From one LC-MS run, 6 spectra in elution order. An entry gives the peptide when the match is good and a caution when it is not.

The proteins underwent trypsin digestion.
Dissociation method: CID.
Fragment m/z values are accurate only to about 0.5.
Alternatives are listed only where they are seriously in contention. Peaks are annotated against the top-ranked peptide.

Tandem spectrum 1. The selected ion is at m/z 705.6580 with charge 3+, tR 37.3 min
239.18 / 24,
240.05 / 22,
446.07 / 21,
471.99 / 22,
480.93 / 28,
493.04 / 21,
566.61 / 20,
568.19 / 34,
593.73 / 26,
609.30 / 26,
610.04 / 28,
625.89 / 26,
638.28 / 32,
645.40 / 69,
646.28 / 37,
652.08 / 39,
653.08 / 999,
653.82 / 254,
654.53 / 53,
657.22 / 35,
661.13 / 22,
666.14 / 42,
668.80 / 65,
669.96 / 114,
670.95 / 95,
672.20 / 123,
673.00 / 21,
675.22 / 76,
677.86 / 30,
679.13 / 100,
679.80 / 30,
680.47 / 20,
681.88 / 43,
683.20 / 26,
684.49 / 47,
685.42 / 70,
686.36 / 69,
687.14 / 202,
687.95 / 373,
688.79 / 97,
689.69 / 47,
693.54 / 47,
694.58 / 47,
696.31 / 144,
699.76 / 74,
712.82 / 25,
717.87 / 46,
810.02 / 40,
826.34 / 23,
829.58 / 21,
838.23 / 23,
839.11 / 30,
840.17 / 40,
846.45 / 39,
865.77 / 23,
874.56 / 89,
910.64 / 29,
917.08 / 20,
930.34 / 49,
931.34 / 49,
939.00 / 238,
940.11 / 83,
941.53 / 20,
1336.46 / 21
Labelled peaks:
239.18 → b2
568.19 → b5
672.20 → y16(3+)
717.87 → y11(2+)
839.11 → y13(2+)
874.56 → y14(2+)
939.00 → y15(2+)
Matches:
1) THEAEIVEGENH[+57.0215]TYC[+57.0215]IR (confidence 0.20)
2) THEAEIVE[+57.0215]GENHTYC[+57.0215]IR (confidence 0.05)
3) THEAEIVEGE[+57.0215]NHTYC[+57.0215]IR (confidence 0.05)
Localization is not certain.

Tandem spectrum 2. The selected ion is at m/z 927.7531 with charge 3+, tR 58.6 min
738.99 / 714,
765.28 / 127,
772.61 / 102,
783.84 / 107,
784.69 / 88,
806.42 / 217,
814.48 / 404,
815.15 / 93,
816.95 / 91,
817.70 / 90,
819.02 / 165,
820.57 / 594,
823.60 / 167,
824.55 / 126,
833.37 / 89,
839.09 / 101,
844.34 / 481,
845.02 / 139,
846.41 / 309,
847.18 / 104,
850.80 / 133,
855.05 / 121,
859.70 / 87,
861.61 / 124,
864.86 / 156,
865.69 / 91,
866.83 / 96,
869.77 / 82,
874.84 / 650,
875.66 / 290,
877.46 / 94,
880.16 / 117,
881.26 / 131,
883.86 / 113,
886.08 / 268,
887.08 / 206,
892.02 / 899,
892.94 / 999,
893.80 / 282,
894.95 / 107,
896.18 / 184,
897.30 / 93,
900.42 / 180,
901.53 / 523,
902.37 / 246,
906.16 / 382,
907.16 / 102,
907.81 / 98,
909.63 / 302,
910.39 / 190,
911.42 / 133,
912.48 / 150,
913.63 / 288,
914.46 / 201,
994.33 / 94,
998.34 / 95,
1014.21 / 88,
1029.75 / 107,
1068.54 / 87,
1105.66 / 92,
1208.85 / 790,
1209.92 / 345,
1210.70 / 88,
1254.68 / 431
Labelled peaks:
844.34 → y21(3+)
1208.85 → y20(2+)
Matches:
1) SYNPFDDDVEEEDTRPAPWKDVR selected as M+1 (confidence 0.30)

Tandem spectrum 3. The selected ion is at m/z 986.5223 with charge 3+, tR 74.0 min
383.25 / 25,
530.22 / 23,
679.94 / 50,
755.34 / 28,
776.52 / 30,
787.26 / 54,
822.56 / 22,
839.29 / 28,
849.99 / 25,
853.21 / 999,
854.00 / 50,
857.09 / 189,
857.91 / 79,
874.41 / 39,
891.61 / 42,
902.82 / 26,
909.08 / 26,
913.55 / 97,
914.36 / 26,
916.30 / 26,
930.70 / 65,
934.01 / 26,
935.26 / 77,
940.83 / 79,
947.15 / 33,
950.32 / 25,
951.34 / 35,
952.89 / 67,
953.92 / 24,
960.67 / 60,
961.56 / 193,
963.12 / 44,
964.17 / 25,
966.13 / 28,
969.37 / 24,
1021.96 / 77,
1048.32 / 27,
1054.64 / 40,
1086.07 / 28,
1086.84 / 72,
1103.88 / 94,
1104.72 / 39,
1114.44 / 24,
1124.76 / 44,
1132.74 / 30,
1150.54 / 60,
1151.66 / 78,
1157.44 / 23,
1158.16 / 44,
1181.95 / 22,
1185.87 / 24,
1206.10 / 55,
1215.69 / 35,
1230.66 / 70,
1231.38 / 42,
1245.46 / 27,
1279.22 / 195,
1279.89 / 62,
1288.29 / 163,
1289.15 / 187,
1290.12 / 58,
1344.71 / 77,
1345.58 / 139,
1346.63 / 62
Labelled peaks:
383.25 → b3
530.22 → b4
679.94 → y13(2+)
853.21 → y24-H2O(3+)
857.09 → y17(2+)
913.55 → y18(2+)
1086.07 → y21(2+)
1279.22 → y24-H2O(2+)
1288.29 → y24(2+)
1344.71 → y25(2+)
Matches:
1) [+57.0215]-VLIFQEESEIPASVFVKEPVPSAAEGK (confidence 0.40)

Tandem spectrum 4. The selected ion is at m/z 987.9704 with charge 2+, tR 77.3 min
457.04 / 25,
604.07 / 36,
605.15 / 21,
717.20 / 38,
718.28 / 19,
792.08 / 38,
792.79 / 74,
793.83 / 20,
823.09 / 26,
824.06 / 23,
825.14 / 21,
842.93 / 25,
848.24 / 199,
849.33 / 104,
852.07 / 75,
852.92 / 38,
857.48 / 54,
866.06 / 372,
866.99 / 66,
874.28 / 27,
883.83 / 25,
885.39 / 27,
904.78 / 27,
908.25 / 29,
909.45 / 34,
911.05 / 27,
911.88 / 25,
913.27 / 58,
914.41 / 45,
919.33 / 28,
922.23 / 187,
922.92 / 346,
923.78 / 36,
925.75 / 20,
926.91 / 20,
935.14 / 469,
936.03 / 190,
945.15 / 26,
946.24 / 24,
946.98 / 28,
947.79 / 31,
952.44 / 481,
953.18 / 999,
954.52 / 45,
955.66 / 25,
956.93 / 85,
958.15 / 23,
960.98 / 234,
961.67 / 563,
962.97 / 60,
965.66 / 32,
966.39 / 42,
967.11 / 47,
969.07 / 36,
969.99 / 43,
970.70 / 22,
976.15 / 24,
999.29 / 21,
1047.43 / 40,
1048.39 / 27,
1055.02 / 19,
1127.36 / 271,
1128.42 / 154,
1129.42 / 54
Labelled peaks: nothing assigned
Matches: no confident match

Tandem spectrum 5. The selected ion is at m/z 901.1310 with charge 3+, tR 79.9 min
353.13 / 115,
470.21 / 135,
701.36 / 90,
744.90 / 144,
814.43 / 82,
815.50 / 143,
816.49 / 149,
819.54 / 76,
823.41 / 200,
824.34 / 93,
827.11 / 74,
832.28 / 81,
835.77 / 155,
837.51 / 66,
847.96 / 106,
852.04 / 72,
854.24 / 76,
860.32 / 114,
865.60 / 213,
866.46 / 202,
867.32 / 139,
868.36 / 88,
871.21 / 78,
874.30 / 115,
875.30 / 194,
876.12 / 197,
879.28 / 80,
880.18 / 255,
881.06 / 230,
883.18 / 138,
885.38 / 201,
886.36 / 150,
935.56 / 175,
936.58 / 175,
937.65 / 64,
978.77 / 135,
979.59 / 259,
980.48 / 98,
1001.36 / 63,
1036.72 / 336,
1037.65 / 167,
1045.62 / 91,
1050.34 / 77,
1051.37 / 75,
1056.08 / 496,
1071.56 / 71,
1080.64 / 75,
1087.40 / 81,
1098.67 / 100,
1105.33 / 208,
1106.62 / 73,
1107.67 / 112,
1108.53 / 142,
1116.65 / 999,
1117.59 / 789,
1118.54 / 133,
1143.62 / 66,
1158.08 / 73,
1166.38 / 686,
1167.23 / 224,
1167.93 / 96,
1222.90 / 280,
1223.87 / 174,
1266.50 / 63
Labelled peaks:
353.13 → b3-H2O
470.21 → b4
701.36 → y6
744.90 → y21(3+)
816.49 → y7
823.41 → y15(2+)
832.28 → b7
885.38 → b8-H2O
935.56 → y18(2+)
1001.36 → b19(2+)
1036.72 → y20(2+)
1116.65 → y21(2+)
1166.38 → y22(2+)
1222.90 → y23(2+)
1266.50 → y24(2+)
Matches:
1) [+57.0215]-LSLVC[+57.0215]DSAPGPITMDLTGDLEALKK (confidence 0.35)

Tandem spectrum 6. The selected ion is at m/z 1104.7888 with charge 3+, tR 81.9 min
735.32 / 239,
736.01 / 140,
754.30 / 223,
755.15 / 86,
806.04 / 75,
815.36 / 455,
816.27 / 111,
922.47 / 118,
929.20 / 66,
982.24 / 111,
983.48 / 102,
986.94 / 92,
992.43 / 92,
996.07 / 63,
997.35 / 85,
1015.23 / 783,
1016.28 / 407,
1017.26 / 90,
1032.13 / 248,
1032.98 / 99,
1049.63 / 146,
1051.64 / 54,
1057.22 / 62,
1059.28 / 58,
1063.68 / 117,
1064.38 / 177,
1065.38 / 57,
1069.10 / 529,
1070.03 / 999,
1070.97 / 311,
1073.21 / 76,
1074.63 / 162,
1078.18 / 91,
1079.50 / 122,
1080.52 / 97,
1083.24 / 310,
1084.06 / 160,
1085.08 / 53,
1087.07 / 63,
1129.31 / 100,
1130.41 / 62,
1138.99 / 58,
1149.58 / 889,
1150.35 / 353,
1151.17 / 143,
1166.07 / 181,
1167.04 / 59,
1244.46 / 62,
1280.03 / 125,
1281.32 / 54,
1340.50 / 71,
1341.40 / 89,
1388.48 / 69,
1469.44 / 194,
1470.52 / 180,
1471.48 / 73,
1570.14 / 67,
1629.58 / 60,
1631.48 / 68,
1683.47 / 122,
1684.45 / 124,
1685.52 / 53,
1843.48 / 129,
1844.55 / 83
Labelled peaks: nothing assigned
Matches: no reliable match